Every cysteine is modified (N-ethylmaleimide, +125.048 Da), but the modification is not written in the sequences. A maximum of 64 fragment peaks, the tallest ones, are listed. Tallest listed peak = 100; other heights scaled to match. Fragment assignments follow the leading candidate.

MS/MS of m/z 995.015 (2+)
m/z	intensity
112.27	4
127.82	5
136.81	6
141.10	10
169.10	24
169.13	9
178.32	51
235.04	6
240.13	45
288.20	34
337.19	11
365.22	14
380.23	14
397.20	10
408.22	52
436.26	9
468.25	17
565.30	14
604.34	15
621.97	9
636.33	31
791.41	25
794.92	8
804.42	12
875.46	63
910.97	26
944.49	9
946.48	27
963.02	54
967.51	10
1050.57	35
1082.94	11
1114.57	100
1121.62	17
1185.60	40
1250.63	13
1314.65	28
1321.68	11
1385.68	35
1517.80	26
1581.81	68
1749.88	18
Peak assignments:
288.20 y2 +LR
946.48 y7
1114.57 y9 +PA
1185.60 y10 +A
1314.65 y11 +E
1385.68 y12 +A
1581.81 y14 +PV
791.41 y14++
1749.88 y16 +PA
910.97 y17++ +A
169.10 b2 +PA
240.13 b3 +A
337.19 b4 +P
408.22 b5 +A
604.34 b7 +PV
804.42 b9 +AE
875.46 b10 +A
1050.57 y9-CH4SO
1321.68 y12-CH4SO
1517.80 y14-CH4SO
141.10 a2
380.23 a5
963.02 precursor-CH4SO++
365.22 internal PAPV
436.26 internal PAPVA
565.30 internal PAPVAE
Peptide candidates:
1. PAAPAPVAEAPAPWM(ox)IDLR 0.75
2. PAAPAPVAEAPAPW(ox)MIDLR 0.20
Species: Rhodotorula toruloides
Neutral mass: 1988.015 Da

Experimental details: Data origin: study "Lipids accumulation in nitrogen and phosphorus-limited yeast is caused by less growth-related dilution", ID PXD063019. Species listed for the study: Yarrowia lipolytica and Rhodotorula toruloides. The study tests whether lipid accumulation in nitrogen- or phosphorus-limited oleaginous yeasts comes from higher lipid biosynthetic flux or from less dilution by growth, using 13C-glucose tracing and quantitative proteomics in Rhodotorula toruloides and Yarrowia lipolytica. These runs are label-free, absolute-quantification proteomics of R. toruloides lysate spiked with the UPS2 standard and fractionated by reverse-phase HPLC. The sample: strain: IFO0880; material: cells; method: label-free data-dependent acquisition, Orbitrap Fusion Lumos. The proteins were cleaved with trypsin. Fragmented by HCD.